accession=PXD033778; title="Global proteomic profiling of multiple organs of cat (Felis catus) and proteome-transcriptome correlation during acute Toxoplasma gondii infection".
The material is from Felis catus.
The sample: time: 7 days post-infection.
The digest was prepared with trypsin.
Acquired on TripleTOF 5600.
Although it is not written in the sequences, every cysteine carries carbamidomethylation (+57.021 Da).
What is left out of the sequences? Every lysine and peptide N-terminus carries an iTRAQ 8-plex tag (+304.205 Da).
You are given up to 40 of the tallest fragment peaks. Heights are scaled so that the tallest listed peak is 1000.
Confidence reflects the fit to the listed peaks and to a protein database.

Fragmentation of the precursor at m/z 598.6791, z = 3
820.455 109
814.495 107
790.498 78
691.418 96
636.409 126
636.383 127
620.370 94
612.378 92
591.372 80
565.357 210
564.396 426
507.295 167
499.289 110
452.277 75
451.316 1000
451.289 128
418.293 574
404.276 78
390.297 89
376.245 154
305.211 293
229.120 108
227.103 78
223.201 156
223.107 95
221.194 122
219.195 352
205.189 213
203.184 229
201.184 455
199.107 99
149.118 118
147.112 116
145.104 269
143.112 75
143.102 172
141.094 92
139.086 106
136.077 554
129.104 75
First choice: IFANTESYLK - 0.99
Modified residues: only the fixed ones
Calculated mass: 1793.0185 Da
Mass error: -1.7 ppm
Backbone bonds with an ion: 6 of 9
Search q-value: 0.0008
Species: Felis catus
Observed mass: 1793.015 Da
Marked peaks:
451.316	y1
564.396	y2
814.495	y4
418.293	b1
565.357	b2
636.409	b3
390.297	a1
136.077	Imm-Y
305.211	whole tag